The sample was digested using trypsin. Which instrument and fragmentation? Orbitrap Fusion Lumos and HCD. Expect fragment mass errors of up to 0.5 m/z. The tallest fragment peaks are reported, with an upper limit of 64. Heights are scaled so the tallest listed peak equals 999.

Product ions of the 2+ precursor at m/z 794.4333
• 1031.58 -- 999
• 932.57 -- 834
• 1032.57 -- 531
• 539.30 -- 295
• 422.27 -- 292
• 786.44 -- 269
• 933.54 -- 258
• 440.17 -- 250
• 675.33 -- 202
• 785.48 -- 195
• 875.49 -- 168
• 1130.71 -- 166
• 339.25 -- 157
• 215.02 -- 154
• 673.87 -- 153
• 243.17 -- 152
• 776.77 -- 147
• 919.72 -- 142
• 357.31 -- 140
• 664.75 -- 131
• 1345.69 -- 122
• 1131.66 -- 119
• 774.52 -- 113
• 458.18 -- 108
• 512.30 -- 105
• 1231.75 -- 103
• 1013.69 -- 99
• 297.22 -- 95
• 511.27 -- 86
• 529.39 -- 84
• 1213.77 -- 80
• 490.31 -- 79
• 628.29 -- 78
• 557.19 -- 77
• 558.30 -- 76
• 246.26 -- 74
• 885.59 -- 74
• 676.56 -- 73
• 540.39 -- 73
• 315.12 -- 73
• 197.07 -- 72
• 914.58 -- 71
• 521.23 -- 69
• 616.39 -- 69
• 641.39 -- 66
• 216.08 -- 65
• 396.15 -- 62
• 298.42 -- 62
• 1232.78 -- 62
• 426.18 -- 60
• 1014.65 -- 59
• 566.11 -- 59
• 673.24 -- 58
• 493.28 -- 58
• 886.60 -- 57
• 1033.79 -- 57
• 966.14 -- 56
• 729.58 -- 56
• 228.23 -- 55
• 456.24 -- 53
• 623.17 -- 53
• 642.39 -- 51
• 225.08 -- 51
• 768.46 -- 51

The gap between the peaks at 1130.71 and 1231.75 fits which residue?
The distance between the peaks is 101.04, which fits the residue mass of threonine (T), 101.05.

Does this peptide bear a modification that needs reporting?
No, none to report.

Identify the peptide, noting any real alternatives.
1) ELNTVVGTVGKDEVK: secure

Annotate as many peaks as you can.
215.02 -> a2 | 225.08 -> b2-H2O | 228.23 -> y2-H2O | 243.17 -> b2 | 246.26 -> y2 | 339.25 -> b3-H2O | 357.31 -> b3 or y3-H2O | 440.17 -> b4-H2O | 458.18 -> b4 | 490.31 -> y4 | 529.39 -> a5 | 539.30 -> b5-H2O | 566.11 -> y11++ | 616.39 -> y12++ | 628.29 -> a6 | 673.87 -> y13++ | 675.33 -> y6 | 774.52 -> y7 | 785.48 -> parent-H2O++ | 875.49 -> y8 | 885.59 -> a9 | 914.58 -> y9-H2O | 932.57 -> y9 | 933.54 -> y9 13C | 1013.69 -> y10-H2O | 1031.58 -> y10 | 1032.57 -> y10 13C | 1130.71 -> y11 | 1131.66 -> y11 13C | 1231.75 -> y12 | 1232.78 -> y12 13C | 1345.69 -> y13